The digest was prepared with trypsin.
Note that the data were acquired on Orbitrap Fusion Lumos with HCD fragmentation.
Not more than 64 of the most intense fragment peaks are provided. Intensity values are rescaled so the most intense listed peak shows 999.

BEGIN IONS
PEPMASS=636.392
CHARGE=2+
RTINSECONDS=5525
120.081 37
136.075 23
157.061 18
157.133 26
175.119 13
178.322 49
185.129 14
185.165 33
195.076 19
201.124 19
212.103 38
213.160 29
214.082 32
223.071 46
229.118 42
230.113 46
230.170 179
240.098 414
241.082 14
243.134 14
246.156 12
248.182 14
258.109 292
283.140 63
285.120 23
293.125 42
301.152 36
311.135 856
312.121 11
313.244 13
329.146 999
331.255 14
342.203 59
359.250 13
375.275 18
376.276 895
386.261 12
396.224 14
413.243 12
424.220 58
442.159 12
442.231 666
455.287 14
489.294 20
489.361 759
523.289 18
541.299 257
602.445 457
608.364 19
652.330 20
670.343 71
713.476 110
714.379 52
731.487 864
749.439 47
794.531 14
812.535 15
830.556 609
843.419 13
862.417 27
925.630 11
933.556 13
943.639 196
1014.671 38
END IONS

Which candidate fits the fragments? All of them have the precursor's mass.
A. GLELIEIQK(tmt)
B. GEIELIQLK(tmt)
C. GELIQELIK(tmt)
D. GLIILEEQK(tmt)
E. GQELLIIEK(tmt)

Answer: C (GELIQELIK(tmt)). Matched ions (b and y): 2 for A, 2 for B, 7 for C, 1 for D and 3 for E.

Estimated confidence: very strong, 99%
Fragment ions:
mz,ion
376.28,y1
489.36,y2
602.45,y3
731.49,y4
413.24,b4
541.30,b5
670.34,b6
359.25,y1-NH3
713.48,y4-H2O
523.29,b5-H2O
652.33,b6-H2O
230.17,tag ion